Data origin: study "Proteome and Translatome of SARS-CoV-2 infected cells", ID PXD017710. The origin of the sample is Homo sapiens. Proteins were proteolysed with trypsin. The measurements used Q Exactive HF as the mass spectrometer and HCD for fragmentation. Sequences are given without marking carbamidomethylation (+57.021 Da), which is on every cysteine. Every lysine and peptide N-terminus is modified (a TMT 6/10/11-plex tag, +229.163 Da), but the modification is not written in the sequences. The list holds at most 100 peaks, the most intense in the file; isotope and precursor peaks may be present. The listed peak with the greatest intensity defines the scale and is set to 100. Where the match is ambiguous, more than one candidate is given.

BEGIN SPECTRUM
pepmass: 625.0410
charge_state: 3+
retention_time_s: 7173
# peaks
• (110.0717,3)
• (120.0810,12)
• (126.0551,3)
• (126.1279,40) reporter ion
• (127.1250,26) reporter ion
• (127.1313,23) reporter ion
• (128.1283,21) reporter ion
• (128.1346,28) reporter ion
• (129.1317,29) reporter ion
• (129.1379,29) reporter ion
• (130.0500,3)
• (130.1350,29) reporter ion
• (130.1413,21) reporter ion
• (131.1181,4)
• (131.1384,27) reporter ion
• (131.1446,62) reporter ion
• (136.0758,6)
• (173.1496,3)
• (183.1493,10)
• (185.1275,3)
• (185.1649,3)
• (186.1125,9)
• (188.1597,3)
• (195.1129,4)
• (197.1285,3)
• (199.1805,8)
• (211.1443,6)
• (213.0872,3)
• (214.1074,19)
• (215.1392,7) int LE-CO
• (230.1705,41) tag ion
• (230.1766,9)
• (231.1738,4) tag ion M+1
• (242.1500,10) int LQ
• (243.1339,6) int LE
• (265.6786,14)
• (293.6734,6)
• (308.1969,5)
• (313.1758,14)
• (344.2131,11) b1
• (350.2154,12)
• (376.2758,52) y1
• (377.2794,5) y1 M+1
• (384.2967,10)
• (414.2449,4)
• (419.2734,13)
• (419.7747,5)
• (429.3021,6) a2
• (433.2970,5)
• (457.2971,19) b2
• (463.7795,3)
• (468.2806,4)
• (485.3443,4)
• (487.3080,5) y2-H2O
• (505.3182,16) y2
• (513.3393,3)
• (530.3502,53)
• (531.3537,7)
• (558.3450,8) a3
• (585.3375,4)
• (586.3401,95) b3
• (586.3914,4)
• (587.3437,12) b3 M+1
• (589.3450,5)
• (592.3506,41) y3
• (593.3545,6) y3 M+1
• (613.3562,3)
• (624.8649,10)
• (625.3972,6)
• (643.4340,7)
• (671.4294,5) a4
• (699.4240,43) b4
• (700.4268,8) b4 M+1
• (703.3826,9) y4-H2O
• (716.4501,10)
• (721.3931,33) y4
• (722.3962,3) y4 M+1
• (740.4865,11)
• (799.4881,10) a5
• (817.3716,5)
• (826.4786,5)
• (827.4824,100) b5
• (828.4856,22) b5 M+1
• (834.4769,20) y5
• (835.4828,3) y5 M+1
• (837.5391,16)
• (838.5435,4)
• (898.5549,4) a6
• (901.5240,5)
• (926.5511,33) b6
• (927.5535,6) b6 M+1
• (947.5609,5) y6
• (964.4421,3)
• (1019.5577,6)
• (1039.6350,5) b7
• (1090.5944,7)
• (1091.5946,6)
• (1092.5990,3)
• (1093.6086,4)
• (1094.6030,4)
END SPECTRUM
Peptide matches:
1. NLELQVLLESEK [99%]
Modifications: only the fixed ones; Elemental formula: C78[13C]8H147N17[15N]2O26; Calculated monoisotopic mass: 1872.0974 Da; Explained intensity: 71%; Backbone bonds with an ion: 11 of 11; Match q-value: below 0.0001; From protein: A-kinase anchor protein 9 (AKAP9, Q99996); Residues: 3295-3306; Protein's organism: Homo sapiens; Measured neutral mass: 1872.101 Da